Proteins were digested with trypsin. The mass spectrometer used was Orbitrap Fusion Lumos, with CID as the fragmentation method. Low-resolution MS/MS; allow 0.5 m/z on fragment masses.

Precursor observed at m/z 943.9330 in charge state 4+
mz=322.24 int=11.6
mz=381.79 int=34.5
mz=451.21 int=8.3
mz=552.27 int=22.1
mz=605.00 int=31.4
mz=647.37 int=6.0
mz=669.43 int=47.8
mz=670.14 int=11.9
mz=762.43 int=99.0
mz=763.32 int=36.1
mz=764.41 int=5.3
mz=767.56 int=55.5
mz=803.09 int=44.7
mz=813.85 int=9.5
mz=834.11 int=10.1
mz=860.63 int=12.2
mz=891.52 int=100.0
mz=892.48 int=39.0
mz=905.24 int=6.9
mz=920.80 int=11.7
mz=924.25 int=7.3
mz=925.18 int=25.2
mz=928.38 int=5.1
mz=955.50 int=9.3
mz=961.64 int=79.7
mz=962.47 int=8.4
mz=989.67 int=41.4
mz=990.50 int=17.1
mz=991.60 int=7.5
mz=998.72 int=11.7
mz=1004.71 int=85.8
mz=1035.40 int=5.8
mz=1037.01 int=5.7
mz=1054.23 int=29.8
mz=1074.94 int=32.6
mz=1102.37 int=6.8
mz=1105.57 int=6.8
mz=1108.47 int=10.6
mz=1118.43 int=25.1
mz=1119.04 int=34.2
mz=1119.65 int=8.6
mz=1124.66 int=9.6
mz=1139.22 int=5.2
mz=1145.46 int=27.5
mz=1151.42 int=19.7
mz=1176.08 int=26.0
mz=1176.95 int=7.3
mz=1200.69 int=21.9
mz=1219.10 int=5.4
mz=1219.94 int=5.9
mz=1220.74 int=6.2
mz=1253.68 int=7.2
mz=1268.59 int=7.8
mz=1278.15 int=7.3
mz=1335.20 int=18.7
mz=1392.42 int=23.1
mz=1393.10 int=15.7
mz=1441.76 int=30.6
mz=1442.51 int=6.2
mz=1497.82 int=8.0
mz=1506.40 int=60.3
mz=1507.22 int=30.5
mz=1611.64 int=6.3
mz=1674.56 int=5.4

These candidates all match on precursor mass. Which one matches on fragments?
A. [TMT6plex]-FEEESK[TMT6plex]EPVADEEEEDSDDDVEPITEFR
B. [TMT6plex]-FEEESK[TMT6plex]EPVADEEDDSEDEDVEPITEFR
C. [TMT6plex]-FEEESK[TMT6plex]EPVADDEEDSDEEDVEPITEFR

The answer is [TMT6plex]-FEEESK[TMT6plex]EPVADEEEEDSDDDVEPITEFR, option A. Matched b and y ions: 28 for A, 21 for B and 19 for C.

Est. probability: 0.99
Labelled peaks: 322.24 y2, 451.21 y3, 552.27 y4, 762.43 y6, 381.79 y6++, 891.52 y7, 1105.57 y9, 1220.74 y10, 834.11 y14++, 605.00 b6++, 669.43 b7++, 767.56 b9++, 803.09 b10++, 860.63 b11++, 925.18 b12++, 989.67 b13++, 1054.23 b14++, 1118.43 b15++, 1176.08 b16++, 1219.94 b17++, 1392.42 b20++, 1441.76 b21++, 1506.40 b22++, 1611.64 b24++, 647.37 y5-H2O, 763.32 y6 iso1, 892.48 y7 iso1